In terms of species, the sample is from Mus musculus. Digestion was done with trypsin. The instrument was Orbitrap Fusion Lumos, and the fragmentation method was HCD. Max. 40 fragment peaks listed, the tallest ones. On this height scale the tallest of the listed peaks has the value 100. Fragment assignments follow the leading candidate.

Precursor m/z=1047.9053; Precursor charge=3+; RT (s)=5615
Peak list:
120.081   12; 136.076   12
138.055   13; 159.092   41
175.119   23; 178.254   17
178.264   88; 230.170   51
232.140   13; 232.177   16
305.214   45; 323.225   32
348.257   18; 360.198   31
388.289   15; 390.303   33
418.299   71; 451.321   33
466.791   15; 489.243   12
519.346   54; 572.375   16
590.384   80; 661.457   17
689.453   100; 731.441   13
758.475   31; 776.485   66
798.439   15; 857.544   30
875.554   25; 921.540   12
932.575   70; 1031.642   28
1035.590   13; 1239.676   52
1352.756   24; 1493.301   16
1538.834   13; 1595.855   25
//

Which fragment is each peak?
immonium F 120.08, immonium W 159.09, y_1 175.12, y_2 232.14, intact tag 305.21, y_3 360.20, a_1 390.30, b_1 418.30, y_4 489.24, b_2 519.35, b_3-H2O 572.38, b_3 590.38, a_4 661.46, b_4 689.45, b_5-H2O 758.48, b_5 776.49, y_11^2 798.44, b_6-H2O 857.54, b_6 875.55, y_5 921.54, b_7 932.58, b_8 1031.64, y_6 1035.59, y_8 1239.68, y_9 1352.76, y_10 1538.83, y_11 1595.86

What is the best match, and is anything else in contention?
(+304.21)-LTAVSVGVQGSGWGWLGFNK(+304.21)EQGR
ID confidence: firm, 99%

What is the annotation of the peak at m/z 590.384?
m/z 590.384 is identified as b_3, representing the first 3 residues (LTA), charge 1+.

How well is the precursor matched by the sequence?
Theory gives m/z 1047.9078; the error is then -2.4 ppm.

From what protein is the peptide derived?
Superoxide dismutase [Mn], mitochondrial (Sod2, P09671), residues 135 to 158.